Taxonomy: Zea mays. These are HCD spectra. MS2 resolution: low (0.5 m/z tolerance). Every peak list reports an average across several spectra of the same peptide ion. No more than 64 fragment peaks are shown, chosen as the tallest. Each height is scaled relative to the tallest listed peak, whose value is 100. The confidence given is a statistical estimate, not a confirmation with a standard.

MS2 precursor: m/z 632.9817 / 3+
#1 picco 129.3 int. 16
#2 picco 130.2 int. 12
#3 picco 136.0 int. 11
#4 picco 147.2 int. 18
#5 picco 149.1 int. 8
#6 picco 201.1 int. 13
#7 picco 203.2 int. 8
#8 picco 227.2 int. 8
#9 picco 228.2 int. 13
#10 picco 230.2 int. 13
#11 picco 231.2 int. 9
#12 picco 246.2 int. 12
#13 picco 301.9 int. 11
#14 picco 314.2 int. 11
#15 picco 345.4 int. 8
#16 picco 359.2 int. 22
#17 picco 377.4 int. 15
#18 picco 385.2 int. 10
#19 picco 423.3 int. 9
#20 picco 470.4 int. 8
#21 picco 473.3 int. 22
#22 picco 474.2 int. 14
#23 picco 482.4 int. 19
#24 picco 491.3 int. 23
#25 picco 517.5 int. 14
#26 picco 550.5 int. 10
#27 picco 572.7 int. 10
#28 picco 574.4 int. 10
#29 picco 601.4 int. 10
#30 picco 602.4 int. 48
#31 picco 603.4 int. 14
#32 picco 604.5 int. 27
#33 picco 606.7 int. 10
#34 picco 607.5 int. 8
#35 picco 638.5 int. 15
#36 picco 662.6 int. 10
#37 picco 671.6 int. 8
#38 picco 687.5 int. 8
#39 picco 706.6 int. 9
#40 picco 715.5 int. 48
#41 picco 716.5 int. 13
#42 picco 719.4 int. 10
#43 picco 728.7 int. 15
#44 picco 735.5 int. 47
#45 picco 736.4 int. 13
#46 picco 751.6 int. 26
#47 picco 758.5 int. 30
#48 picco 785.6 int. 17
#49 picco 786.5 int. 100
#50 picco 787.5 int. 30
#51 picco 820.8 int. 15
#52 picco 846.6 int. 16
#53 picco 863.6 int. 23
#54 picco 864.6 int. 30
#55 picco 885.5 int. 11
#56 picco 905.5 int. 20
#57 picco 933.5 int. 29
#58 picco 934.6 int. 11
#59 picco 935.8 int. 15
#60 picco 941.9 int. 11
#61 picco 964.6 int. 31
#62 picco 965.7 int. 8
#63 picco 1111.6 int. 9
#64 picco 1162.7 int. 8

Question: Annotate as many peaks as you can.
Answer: {"y1": 147.2, "b2-NH3": 227.2, "y2 or y4(2+)": 246.2, "b5(2+)": 301.9, "y3": 377.4, "b4": 473.3, "y4": 491.3, "a5": 574.4, "b5": 602.4, "b5 13C": 603.4, "y5": 604.5, "b11-H2O(2+)": 638.5, "a6": 687.5, "b6": 715.5, "b6 13C": 716.5, "y6": 735.5, "y6 13C": 736.4, "b7": 786.5, "b7 13C": 787.5, "y7": 863.6, "y15(2+)": 905.5, "b8": 933.5, "b8 13C": 934.6, "y8": 964.6, "y8 13C": 965.7, "y9": 1111.6, "b10": 1162.7}

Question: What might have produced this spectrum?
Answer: SRNDELAFTQMINMVK (confidence 0.99)

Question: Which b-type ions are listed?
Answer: b4, b5, b6, b7, b8 and b10.